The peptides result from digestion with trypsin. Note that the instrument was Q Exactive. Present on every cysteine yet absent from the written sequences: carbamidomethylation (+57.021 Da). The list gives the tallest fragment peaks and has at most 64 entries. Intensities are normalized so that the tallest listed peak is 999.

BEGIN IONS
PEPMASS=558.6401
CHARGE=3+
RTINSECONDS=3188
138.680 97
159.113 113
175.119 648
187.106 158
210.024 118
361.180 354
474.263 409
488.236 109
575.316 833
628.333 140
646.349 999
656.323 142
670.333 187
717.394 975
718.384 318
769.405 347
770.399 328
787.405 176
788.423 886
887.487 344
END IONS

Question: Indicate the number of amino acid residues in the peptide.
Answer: A total of 17 residues.

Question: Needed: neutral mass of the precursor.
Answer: In daltons, 1672.898, from (m/z − 1.00728) × 3.

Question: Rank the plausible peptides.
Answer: VSITDSALVAAATLADR
Reliability: 0.99

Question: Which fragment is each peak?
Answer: 159.113: a(2); 175.119: y(1); 187.106: b(2); 361.180: y(3); 474.263: y(4); 575.316: y(5); 628.333: y(6)-H2O; 646.349: y(6); 656.323: b(7)-H2O; 717.394: y(7); 769.405: b(8)-H2O; 770.399: y(8)-H2O; 787.405: b(8); 788.423: y(8); 887.487: y(9)

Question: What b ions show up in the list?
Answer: b2 and b8.